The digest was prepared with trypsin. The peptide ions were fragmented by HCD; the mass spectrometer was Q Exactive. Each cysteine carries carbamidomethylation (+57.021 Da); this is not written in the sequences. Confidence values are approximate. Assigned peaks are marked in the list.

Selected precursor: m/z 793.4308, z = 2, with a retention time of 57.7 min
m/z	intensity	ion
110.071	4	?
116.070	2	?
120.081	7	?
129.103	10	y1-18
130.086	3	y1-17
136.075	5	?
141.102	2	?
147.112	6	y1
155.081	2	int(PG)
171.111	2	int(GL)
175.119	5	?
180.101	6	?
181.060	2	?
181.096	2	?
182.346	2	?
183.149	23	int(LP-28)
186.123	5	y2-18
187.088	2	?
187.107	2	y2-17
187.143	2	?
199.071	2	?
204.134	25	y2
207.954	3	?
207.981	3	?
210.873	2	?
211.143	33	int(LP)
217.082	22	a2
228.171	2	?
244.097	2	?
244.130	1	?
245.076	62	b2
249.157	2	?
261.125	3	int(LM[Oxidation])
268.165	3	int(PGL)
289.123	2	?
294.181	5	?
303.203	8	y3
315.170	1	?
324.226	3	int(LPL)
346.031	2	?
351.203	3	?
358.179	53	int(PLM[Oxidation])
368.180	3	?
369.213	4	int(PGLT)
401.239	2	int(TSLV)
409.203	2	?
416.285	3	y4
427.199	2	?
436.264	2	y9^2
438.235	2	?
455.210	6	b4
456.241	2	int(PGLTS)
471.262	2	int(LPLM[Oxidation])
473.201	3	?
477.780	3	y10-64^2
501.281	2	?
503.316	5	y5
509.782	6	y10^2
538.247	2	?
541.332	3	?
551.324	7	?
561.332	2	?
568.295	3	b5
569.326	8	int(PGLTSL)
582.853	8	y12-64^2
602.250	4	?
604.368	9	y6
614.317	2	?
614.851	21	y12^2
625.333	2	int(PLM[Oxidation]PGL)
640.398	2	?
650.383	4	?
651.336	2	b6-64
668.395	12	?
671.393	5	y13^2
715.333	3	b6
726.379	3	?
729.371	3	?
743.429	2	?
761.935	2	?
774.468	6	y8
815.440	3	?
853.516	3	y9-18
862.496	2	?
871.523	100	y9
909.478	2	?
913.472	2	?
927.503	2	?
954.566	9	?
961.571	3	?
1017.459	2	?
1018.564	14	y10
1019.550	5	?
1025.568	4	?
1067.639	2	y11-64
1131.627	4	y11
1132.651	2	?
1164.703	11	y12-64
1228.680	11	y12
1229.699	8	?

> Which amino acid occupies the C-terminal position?
Lysine, K.

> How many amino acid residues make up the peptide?
Number of residues: 15.

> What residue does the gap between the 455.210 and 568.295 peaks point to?
Observed difference: 113.085. Matching residue: leucine or isoleucine (L/I). Residue mass: 113.084.

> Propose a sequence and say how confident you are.
DELPLM[Oxidation]PGLTSLVGK (secure, 99%)

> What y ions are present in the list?
y1, y2, y3, y4, y5, y6, y8, y9, y10, y11, y12 and y13.

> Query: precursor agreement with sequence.
The theoretical value, m/z 793.4289, yields a relative error of +2.4 ppm.

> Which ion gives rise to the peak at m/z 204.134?
The peak at m/z 204.134 comes from y2, that is, the last 2 residues (GK), charge 1+.

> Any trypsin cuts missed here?
Missed sites: 0.